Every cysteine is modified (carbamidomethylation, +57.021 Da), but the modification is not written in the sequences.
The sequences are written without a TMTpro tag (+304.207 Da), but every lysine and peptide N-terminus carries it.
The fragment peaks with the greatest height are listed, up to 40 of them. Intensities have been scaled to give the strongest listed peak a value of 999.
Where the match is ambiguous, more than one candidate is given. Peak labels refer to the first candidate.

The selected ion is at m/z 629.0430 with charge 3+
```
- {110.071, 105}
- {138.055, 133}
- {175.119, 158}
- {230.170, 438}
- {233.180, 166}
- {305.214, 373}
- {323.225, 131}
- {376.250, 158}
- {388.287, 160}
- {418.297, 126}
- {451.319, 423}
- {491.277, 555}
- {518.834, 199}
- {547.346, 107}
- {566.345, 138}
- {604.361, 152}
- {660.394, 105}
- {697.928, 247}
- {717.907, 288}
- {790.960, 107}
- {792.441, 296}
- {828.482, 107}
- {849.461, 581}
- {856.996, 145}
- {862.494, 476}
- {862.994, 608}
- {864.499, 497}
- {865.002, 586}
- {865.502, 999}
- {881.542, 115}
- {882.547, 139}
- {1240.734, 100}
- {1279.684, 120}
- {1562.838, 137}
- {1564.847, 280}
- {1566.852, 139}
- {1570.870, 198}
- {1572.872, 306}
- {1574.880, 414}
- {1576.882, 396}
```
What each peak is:
mz,ion
849.46,y5
491.28,b2
451.32,y1
305.21,whole tag
792.44,y4
717.91,b8 2+
697.93,y7 2+
518.83,b4 2+
376.25,b1
604.36,b3
566.35,y2
547.35,b5 2+
660.39,b7 2+
Peptide candidates: {"ADIKGPEDK": "99%"}
Modified residues: only the fixed ones
Formula: C65[13C]21H144N14[15N]6O25
Monoisotopic mass: 1884.1138 Da
Error: -3.5 ppm
Cleavages seen: 7 of 8
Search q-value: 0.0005
Protein: ATP synthase F(1) complex subunit gamma, mitochondrial (ATP5F1C, P36542)
Location: 80-88
Protein's organism: Homo sapiens
Observed mass: 1884.107 Da
Order not shown by the fragments: P6-E7

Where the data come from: The sample was sourced from Homo sapiens. The peptides come from proteins digested with trypsin. Acquired on Orbitrap Exploris 480 with HCD.